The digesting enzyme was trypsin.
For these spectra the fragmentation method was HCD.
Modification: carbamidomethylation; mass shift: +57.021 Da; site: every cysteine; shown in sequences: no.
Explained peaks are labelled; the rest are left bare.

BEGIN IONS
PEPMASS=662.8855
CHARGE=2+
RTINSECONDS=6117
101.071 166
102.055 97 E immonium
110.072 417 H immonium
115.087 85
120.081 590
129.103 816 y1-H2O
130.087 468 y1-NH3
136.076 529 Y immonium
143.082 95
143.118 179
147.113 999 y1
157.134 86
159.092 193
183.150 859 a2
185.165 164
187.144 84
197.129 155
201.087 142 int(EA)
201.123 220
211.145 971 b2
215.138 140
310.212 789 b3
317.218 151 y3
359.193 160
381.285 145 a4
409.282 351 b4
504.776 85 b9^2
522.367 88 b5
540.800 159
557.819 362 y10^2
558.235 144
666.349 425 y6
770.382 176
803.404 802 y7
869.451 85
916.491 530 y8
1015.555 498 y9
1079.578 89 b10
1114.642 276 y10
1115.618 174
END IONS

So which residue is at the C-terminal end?
That is lysine (K).

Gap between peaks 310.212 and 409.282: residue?
Subtraction gives 99.070, which matches the residue mass of valine (V) (99.068).

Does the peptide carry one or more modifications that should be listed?
Negative.

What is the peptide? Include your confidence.
PIVVLHGYEAVK
Confidence in the match: almost certain

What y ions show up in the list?
y1, y3, y6, y7, y8, y9 and y10.